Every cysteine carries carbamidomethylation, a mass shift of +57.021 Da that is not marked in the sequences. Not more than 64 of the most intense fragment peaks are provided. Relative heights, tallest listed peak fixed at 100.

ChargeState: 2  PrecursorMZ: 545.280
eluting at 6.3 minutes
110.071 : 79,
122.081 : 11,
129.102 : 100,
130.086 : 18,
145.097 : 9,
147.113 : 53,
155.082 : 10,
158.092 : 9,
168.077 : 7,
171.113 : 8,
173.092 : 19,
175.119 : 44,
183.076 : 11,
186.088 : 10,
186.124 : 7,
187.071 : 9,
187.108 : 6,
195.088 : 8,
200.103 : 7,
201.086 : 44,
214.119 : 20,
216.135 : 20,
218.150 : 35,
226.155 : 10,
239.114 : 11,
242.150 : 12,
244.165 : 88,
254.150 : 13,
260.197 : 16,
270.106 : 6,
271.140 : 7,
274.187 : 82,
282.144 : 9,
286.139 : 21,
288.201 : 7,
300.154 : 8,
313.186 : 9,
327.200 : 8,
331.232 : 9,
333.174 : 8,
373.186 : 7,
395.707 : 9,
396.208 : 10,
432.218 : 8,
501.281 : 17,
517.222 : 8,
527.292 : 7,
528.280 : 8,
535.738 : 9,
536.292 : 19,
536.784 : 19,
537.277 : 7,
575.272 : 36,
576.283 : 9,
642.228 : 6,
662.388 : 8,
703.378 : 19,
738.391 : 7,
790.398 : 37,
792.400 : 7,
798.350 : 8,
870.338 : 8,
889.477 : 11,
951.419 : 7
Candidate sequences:
- EAVSKGEDVR	almost certain
Modifications: none | Molecular formula: C44H76N14O18 | Monoisotopic mass: 1088.5462 Da | Share of listed intensity explained: 30% | Termini: one end was not made by the enzyme | Order not shown by the fragments: E1-A2, G6-D8
Assignments:
* 175.119 = y1 +R
* 274.187 = y2 +V
* 575.272 = y5 +GED
* 703.378 = y6 +K
* 790.398 = y7 +S
* 395.707 = y7 2+
* 889.477 = y8 +V
* 201.086 = b2 +EA
* 300.154 = b3 +V
* 158.092 = y1-NH3
* 183.076 = b2-H2O
* 282.144 = b3-H2O
* 798.350 = b8-H2O
* 173.092 = a2

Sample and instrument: The sample: organism: human gut metagenome; material: feces (ex vivo cultured gut microbiota). enzyme=trypsin. The measurements used Orbitrap Exploris 480 as the mass spectrometer and HCD for fragmentation.